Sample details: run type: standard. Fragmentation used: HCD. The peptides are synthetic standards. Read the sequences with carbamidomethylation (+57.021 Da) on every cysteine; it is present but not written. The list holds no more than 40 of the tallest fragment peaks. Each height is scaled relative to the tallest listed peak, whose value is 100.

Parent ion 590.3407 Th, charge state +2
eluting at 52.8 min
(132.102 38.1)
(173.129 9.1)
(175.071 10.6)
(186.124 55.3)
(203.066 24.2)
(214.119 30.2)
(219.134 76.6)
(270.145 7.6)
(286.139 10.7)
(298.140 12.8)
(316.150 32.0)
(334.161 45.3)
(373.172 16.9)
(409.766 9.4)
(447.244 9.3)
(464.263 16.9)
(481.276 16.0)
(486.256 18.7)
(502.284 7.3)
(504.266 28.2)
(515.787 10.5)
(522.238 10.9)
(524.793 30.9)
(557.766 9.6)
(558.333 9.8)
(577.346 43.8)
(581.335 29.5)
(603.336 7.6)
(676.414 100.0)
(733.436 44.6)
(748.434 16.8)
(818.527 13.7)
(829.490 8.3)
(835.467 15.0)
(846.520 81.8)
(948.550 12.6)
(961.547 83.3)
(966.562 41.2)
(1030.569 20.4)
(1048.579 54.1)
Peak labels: 132.102 [y1]; 175.071 [internal DS-CO]; 186.124 [a2]; 203.066 [internal DS]; 214.119 [b2]; 219.134 [y2]; 286.139 [internal GLD]; 316.150 [y3-H2O]; 334.161 [y3]; 373.172 [internal GLDS]; 447.244 [y4]; 464.263 [b4]; 481.276 [b9²⁺]; 486.256 [y5-H2O]; 504.266 [y5]; 515.787 [b10-H2O²⁺]; 524.793 [b10²⁺]; 577.346 [b5]; 581.335 [precursor-H2O²⁺]; 603.336 [y6]; 676.414 [b6]; 733.436 [b7]; 818.527 [a8]; 829.490 [b8-NH3]; 835.467 [y8-H2O]; 846.520 [b8]; 948.550 [y9-H2O]; 961.547 [b9]; 966.562 [y9]; 1030.569 [b10-H2O]; 1048.579 [b10]
Rank 1: NVLHLVGLDSL
Conf.: 99%
Mods: none | Elemental formula: C53H90N14O16 | Calculated monoisotopic mass: 1178.6659 Da | Mass error: +0.8 ppm | Explained intensity: 92% | Backbone bonds with an ion: 8 of 10 | Measured neutral mass: 1178.667 Da | Residues the ladder does not order: N1-V2, L3-H4